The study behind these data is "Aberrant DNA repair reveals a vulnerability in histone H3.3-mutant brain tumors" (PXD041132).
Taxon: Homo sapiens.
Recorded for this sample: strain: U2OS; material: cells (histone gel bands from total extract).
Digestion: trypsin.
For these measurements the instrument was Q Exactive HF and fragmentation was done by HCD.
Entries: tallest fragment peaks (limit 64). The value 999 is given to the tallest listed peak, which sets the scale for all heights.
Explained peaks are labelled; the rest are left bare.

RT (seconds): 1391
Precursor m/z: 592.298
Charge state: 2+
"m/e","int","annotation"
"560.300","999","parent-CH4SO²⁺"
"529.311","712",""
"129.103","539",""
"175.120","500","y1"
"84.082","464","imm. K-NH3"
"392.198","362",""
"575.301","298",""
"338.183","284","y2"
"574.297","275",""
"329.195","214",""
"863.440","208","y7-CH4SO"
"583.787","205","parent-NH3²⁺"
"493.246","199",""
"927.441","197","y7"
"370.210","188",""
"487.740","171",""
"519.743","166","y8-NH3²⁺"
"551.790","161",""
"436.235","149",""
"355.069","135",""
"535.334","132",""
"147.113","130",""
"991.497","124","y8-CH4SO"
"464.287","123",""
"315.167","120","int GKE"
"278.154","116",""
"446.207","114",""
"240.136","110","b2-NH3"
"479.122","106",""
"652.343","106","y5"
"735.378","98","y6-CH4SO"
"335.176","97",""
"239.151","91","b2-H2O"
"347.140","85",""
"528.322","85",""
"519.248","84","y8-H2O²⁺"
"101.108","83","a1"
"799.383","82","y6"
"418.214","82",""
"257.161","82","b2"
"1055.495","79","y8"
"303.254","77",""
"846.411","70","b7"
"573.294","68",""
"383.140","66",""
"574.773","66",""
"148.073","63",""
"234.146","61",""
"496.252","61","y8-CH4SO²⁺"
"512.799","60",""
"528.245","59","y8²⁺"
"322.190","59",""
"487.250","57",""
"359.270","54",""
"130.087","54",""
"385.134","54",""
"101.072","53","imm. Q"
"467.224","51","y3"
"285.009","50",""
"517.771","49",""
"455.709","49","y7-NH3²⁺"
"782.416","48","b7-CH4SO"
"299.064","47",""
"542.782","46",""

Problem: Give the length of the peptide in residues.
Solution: 9 residues long.

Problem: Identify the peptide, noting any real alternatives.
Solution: KQQM[Oxidation]GKEYR (firm)

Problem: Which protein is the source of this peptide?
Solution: 14-3-3 protein beta/alpha (YWHAB, P31946), residues 77 to 85.

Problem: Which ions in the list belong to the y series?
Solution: y1, y2, y3, y5, y6, y7 and y8.

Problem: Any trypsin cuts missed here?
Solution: 2, located after K1 and K6.

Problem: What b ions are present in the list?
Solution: b2 and b7.